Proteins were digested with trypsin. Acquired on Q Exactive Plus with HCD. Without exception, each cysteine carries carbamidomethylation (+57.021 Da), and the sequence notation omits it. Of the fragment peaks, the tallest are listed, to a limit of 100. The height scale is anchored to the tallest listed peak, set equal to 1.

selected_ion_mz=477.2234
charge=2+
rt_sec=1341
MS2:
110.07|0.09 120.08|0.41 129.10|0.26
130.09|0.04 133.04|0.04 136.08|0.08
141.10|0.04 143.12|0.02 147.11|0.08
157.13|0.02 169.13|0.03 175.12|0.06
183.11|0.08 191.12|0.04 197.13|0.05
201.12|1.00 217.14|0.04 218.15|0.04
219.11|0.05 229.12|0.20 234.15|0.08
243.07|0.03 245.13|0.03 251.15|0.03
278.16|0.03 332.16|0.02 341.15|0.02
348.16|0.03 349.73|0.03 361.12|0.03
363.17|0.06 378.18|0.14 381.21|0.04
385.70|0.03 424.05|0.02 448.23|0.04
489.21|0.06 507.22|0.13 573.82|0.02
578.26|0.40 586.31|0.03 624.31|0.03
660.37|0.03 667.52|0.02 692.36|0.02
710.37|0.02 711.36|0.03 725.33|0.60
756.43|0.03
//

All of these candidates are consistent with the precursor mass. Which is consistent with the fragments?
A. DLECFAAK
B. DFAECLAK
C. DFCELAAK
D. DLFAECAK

The peptide is DLFAECAK (D). The matched b and y ions number 5 for A, 2 for B, 2 for C and 8 for D.

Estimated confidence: very high
Peaks accounted for: y1 (147.11); y2 (218.15); y3 (378.18); y4 (507.22); y5 (578.26); y6 (725.33); y6++ (363.17); b2 (229.12); y1-H2O (129.10); y1-NH3 (130.09); y4-H2O (489.21); a2 (201.12); int. FA-CO (191.12); int. FA (219.11); int. FAE (348.16); int. AEC (361.12); immonium F (120.08); immonium C(cam) (133.04)